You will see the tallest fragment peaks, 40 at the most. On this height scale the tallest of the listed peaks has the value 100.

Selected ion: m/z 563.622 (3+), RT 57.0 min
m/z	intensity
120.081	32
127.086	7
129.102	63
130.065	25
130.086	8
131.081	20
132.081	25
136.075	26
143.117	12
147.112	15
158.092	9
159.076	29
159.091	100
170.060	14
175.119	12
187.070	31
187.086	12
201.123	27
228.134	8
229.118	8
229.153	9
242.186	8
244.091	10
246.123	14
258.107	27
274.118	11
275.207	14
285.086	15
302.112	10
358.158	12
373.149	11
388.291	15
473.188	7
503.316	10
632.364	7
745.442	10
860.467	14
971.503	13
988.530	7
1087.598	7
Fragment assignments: {"129.102": "y1-H2O", "130.086": "y1-NH3", "131.081": "a2", "147.112": "y1", "159.076": "b2", "159.091": "W immonium", "258.107": "int DAA", "275.207": "y2", "358.158": "int DLE", "373.149": "int WDA", "388.291": "y3", "473.188": "int DLED", "503.316": "y4", "632.364": "y5", "745.442": "y6", "860.467": "y7", "971.503": "y8-NH3", "988.530": "y8", "1087.598": "y9"}
Best candidate: ASWDAAVQDLEDLKK
Certainty: very strong
Also possible: nothing close
Explained intensity: 54% | Bonds covered: 10 of 14 | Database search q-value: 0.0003 | Neutral mass: 1687.844 Da | Order not shown by the fragments: A1-S2, W3-A6

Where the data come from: Peptides were produced with trypsin as the protease. Fragmentation by HCD.